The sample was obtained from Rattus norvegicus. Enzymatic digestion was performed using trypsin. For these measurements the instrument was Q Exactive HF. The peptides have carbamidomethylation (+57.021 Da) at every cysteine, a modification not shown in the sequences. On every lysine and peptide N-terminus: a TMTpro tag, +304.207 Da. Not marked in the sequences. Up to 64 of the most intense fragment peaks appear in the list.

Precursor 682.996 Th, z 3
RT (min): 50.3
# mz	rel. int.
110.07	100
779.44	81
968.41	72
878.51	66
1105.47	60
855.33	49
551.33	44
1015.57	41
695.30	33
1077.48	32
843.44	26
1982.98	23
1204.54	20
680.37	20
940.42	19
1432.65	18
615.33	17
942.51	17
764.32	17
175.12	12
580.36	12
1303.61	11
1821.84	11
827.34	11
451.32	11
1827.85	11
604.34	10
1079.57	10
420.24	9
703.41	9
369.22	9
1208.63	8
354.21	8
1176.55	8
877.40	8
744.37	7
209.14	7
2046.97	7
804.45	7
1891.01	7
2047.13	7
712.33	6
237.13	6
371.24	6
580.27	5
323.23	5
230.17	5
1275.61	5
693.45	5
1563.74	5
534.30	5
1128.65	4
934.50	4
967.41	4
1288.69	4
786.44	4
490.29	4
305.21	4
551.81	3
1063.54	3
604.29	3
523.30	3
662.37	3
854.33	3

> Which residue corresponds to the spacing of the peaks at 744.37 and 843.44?
The separation is 99.07, consistent with valine (V) at residue mass 99.07.

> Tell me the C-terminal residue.
Arginine (R).

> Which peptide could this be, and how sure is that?
DCDCLHVVEPM(ox)PVR [99%]

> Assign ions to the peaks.
m/z 175.12: y1+
m/z 371.24: y3+
m/z 615.33: y5+
m/z 744.37: y6+
m/z 843.44: y7+
m/z 942.51: y8+
m/z 1079.57: y9+
m/z 420.24: b1+
m/z 580.27: b2+
m/z 695.30: b3+
m/z 855.33: b4+
m/z 968.41: b5+
m/z 1105.47: b6+
m/z 1204.54: b7+
m/z 1303.61: b8+
m/z 1432.65: b9+
m/z 354.21: y3-NH3+
m/z 551.33: y5-CH4SO+
m/z 680.37: y6-CH4SO+
m/z 779.44: y7-CH4SO+
m/z 878.51: y8-CH4SO+
m/z 1015.57: y9-CH4SO+
m/z 1128.65: y10-CH4SO+
m/z 1288.69: y11-CH4SO+
m/z 1563.74: y13-CH4SO+
m/z 827.34: a4+
m/z 940.42: a5+
m/z 1077.48: a6+
m/z 1176.55: a7+
m/z 1275.61: a8+
m/z 2046.97: parent+
m/z 209.14: internal HV-CO
m/z 237.13: internal HV
m/z 110.07: Imm-H
m/z 305.21: intact tag
Another precursor seems to contribute: GQNVTEEECLEK (3+), giving y1+ 451.32, b2+ 490.29, y2+ 580.36, b3+ 604.34, y3+ 693.45, b4+ 703.41, b5+ 804.45